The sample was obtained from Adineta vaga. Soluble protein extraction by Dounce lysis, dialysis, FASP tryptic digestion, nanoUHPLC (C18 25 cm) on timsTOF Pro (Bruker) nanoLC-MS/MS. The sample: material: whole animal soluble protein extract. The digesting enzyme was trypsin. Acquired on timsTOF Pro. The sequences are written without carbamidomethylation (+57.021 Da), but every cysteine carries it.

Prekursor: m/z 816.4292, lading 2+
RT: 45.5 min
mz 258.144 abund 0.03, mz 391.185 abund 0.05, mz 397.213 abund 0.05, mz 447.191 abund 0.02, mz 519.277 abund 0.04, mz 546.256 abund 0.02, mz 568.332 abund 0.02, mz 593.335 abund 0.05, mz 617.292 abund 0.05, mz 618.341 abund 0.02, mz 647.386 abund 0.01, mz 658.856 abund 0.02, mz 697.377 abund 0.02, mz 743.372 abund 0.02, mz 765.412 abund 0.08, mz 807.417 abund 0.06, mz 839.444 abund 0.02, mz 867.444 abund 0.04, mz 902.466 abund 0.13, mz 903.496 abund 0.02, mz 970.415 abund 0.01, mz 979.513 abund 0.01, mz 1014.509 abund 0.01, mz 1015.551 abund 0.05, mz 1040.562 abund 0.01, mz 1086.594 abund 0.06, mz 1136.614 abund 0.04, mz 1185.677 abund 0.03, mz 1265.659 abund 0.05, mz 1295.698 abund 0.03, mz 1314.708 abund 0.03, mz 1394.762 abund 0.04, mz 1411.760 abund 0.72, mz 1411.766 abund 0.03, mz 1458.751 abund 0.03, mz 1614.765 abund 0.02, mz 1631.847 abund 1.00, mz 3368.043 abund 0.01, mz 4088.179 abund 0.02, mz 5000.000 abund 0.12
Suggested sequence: GYPEVALHFVKDEK (99%)
Modifications: none
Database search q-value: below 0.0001
Observed mass: 1630.844 Da
Marked peaks: {"precursor": 1631.847, "y12": 1411.760, "y7": 902.466, "y6": 765.412, "precursor-H2O^2+": 807.417, "y9": 1086.594, "y10^2+": 593.335, "y3": 391.185, "y8": 1015.551, "b6": 617.292, "y4": 519.277, "b8": 867.444, "y10": 1185.677, "y2-H2O": 258.144, "y11": 1314.708, "y12-H2O^2+": 697.377, "y5": 618.341, "b5": 546.256, "a8": 839.444, "b13^2+": 743.372, "b4": 447.191, "b9": 1014.509}